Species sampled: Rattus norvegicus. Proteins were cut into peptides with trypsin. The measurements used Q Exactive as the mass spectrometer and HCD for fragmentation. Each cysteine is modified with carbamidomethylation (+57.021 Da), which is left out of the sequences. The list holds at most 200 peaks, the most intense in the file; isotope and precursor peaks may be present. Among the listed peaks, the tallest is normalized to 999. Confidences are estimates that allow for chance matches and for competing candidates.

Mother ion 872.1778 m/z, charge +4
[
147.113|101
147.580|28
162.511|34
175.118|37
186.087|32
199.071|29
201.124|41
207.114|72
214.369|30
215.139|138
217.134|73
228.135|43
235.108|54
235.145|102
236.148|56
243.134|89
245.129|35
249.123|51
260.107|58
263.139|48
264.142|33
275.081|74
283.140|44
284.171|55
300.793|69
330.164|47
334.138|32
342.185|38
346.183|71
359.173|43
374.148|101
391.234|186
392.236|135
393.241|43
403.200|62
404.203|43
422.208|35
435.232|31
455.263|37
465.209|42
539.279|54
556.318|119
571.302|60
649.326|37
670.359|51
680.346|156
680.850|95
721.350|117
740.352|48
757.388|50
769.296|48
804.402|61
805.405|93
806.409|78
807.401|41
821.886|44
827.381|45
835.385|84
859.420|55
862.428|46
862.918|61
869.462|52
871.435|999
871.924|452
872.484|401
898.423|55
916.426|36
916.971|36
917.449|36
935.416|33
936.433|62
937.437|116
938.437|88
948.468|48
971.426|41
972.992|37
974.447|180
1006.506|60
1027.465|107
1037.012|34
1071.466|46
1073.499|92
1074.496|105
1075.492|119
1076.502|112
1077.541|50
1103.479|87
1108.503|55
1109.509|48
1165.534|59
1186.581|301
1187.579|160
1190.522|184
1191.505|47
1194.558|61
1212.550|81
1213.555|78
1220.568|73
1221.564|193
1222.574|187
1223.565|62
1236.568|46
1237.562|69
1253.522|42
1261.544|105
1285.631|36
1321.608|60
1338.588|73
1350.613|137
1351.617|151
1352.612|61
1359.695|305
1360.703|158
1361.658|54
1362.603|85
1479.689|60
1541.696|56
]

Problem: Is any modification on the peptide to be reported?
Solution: None.

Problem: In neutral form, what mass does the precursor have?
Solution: The calculation (m/z − 1.00728) × 4 returns 3484.682 Da.

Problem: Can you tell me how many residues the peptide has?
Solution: Residue count: 32.

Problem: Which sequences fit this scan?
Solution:
1. IESSSSHVAEGQTLDLNCVVPGQAHAQVTWHK 99%

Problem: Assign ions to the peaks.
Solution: 147.113 = y1; 284.171 = y2; 571.302 = y4; 670.359 = y5; 869.462 = y7; 435.232 = y7++; 1006.506 = y8; 1077.541 = y9; 539.279 = y9++; 1359.695 = y12; 680.346 = y12++; 859.420 = y15++; 972.992 = y17++; 243.134 = b2; 330.164 = b3; 827.381 = b8; 898.423 = b9; 1027.465 = b10; 1212.550 = b12; 1541.696 = b15; 1285.631 = y23-H2O++; 1194.558 = b12-H2O; 215.139 = a2; 283.140 = int. PGQ; 359.173 = int. CVV; 374.148 = int. NCV; 680.850 = y12++ isotope; 1213.555 = b12 isotope; 1360.703 = y12 isotope
Likely co-fragmented peptide: EFGATECINPQDFSK, 2+, precursor 871.89. Ions: 334.138 = b3; 721.350 = y6; 835.385 = y7; 948.468 = y8; 1108.503 = y9; 1338.588 = y11